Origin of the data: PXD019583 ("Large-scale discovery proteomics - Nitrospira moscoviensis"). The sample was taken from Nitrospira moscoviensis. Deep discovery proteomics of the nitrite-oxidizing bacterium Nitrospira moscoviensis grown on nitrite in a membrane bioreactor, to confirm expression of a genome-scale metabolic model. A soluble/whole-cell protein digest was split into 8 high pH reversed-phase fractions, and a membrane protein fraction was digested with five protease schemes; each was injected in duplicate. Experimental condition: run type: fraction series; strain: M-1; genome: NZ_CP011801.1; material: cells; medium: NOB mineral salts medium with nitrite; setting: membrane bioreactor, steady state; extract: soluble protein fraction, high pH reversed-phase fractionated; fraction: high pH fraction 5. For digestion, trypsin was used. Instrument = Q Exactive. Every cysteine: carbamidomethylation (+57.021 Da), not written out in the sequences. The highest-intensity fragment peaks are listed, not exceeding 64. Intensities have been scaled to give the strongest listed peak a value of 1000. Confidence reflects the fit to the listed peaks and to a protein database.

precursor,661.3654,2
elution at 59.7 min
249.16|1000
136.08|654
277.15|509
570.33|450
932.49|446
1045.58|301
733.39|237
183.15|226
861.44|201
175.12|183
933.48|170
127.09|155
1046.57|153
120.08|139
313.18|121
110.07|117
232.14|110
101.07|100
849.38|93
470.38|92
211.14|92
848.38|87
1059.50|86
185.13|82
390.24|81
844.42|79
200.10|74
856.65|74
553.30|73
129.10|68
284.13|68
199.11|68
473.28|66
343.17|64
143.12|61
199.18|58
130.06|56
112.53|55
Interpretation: YILAQYPLQGR (confidence 0.99)
Formula: C62H96N16O16 | Mass error: -2.1 ppm | Intensity explained: 76% | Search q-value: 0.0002 | Protein's organism: Nitrospira moscoviensis | Precursor neutral mass: 1320.716 Da | Residues whose order the peaks leave open: Y1-I2, L8-Q9
Matched peaks:
101.07  Imm-Q
136.08  Imm-Y
175.12  y1
183.15  int(PL-CO)
185.13  int(LA)
200.10  int(AQ)
211.14  int(PL)
232.14  y2
249.16  a2
277.15  b2
313.18  int(LAQ)
343.17  y3-NH3
390.24  b3
473.28  y4
553.30  y5-NH3
570.33  y5
733.39  y6
844.42  y7-NH3
861.44  y7
932.49  y8
1045.58  y9